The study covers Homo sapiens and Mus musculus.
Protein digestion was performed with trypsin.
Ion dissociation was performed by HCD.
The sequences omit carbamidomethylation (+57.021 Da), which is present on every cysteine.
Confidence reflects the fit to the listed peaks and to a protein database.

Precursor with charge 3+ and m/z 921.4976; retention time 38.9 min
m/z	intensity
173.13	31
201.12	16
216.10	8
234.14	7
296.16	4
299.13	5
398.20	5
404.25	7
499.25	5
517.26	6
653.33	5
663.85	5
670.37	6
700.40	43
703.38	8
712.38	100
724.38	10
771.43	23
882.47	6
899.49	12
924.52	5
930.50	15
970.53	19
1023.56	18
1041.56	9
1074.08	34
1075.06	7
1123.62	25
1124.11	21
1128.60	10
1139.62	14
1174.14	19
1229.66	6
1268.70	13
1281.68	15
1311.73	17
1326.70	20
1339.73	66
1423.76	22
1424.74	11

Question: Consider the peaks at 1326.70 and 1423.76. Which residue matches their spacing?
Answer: Between the peaks lies a gap of 97.06, matching proline (P), for which the residue mass is 97.05.

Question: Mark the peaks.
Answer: 173.13 [a2], 201.12 [b2], 216.10 [SQ internal], 234.14 [y2], 296.16 [PPT internal], 398.20 [b4-H2O], 404.25 [y4], 499.25 [b5-H2O], 517.26 [b5], 663.85 [y14++], 670.37 [b13++], 700.40 [y7], 703.38 [y15-H2O++], 712.38 [y15++], 771.43 [y8], 882.47 [y9-NH3], 899.49 [y9], 930.50 [b9], 970.53 [y10], 1023.56 [y21++], 1041.56 [y11], 1074.08 [y22++], 1123.62 [y23++], 1128.60 [y12], 1174.14 [y24++], 1268.70 [b12], 1281.68 [y26++], 1311.73 [a13], 1326.70 [y14], 1339.73 [b13], 1423.76 [y15]

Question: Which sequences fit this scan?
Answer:
#1 SISQTVTGRPLQAPPTSAAQAPAQGLSK (99%)

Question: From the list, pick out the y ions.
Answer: y2, y4, y7, y8, y9, y10, y11, y12, y14, y15, y21, y22, y23, y24 and y26.